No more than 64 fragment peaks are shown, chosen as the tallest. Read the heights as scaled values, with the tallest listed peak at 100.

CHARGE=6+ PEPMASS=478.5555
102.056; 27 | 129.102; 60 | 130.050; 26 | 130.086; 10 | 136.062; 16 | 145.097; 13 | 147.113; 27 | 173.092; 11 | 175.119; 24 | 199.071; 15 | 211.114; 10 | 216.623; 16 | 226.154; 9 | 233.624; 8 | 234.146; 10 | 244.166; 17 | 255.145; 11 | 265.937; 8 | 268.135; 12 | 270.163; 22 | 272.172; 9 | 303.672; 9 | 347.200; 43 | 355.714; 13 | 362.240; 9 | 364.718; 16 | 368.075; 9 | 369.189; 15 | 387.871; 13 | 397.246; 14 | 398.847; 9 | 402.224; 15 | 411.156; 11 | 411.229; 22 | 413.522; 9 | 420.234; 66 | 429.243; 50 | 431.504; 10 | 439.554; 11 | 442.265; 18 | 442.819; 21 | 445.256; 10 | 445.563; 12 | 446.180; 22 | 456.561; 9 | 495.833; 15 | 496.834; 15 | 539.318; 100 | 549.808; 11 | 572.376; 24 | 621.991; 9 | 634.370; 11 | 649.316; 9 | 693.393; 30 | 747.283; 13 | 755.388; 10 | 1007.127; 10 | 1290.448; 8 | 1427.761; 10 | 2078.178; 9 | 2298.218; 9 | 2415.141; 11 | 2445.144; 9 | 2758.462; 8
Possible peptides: unidentified
Measured neutral mass: 2865.289 Da

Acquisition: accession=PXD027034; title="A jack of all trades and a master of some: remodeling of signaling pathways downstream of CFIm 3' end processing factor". The specimen is from Homo sapiens. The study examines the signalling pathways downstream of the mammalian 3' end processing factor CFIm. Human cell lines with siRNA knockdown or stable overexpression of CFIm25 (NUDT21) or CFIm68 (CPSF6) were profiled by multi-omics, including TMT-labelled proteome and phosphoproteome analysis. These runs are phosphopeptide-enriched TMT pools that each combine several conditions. The sample: material: cultured cells (cell line). Run on Q Exactive HF.